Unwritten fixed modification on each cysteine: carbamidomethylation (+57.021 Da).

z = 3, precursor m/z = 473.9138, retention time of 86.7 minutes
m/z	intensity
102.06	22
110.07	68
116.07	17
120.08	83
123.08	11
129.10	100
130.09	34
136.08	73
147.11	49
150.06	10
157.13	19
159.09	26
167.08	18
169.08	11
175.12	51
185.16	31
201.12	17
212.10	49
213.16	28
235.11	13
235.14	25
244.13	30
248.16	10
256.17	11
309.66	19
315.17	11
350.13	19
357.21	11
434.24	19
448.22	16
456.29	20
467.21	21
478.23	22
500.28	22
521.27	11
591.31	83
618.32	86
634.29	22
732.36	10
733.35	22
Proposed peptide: KDYALPNPSWTK
Probability: 0.99
Mods: none
Calculated mass: 1418.7194 Da
Explained intensity: 55%
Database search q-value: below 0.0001
Organism: Mus musculus
Order taken from the database: K1-D2, Y3-A4
Peaks accounted for:
y2-NH3 2+ 116.07
y1-H2O 129.10
y1-NH3 130.09
Imm-Y 136.08
y1 147.11
Imm-W 159.09
int. PN 212.10
int. YA 235.11
b2 244.13
y2 248.16
y5 2+ 309.66
int. DYA 350.13
y3 434.24
b4 478.23
y4 521.27
b5 591.31
y5 618.32
y6 732.36

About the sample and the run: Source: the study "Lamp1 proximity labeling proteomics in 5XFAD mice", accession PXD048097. Taxon: Mus musculus. Proteins were proteolysed with trypsin. MS instrument: Q Exactive | fragmentation: HCD.